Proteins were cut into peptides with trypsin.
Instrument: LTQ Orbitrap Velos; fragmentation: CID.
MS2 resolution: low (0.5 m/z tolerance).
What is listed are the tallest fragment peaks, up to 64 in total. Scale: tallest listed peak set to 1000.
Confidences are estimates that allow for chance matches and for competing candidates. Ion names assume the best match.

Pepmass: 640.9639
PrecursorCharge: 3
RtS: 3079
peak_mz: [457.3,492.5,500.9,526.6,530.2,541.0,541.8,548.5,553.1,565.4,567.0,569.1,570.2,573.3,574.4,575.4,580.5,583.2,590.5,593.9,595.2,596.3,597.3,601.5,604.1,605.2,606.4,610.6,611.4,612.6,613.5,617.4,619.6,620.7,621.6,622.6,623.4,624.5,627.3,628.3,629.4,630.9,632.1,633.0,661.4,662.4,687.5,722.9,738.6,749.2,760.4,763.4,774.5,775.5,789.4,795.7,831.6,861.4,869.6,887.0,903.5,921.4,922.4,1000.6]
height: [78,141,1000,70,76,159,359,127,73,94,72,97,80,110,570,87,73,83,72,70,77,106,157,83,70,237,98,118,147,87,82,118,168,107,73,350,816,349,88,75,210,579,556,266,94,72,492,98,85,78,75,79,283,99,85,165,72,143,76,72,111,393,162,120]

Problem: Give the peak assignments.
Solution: 573.3 [y5]; 789.4 [y7 +DT]; 903.5 [y8 +N]; 1000.6 [y9 +P]; 500.9 [y9^2+]; 574.4 [y10^2+ +M[Oxidation]]; 630.9 [y11^2+ +L]; 687.5 [y12^2+ +I]; 795.7 [y14^2+ +SE]; 861.4 [y15^2+ +M]; 548.5 [b5]; 661.4 [b6 +I]; 774.5 [b7 +L]; 921.4 [b8 +M[Oxidation]]; 567.0 [b10^2+ +PN]; 775.5 [b7 13C]; 922.4 [b8 13C]

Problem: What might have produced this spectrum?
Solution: {"AEMSEILM[Oxidation]PNDTNNLGR": "99%"}